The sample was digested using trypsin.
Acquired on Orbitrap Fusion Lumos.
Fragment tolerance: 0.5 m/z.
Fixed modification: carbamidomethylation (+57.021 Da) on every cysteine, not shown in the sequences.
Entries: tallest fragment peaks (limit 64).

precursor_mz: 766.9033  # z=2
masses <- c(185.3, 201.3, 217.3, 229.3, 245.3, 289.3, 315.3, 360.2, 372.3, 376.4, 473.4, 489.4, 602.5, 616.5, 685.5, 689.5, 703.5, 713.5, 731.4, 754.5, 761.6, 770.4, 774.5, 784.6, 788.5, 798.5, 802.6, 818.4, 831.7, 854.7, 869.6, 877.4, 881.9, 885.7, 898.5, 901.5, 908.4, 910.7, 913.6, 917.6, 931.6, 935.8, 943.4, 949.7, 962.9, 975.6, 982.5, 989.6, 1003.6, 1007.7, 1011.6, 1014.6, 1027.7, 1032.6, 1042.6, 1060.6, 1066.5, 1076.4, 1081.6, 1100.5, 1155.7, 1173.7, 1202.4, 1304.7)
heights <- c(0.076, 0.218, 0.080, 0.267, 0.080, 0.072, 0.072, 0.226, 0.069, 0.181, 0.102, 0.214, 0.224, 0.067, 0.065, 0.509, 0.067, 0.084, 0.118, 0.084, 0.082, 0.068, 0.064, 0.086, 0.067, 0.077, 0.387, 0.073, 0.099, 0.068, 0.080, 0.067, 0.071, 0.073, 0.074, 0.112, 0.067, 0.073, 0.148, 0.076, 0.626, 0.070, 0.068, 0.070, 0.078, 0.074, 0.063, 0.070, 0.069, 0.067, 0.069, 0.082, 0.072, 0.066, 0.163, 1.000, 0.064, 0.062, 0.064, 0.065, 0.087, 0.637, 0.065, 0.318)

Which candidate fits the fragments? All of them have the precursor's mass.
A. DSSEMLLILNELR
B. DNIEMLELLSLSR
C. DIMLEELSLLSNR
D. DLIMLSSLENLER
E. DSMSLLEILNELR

Candidate C.

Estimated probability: 0.99
Interpreted peaks: y2+ at 289.3; y3+ at 376.4; y4+ at 489.4; y6+ at 689.5; y7+ at 802.6; y8+ at 931.6; y9+ at 1060.6; y10+ at 1173.7; y11+ at 1304.7; b2+ at 229.3; b3+ at 360.2; b4+ at 473.4; b6+ at 731.4; y7-H2O+ at 784.6; y9-H2O+ at 1042.6; y10-H2O+ at 1155.7; b6-H2O+ at 713.5; a2+ at 201.3; y5+ or b5+ at 602.5; b8-H2O+ or y8-H2O+ at 913.6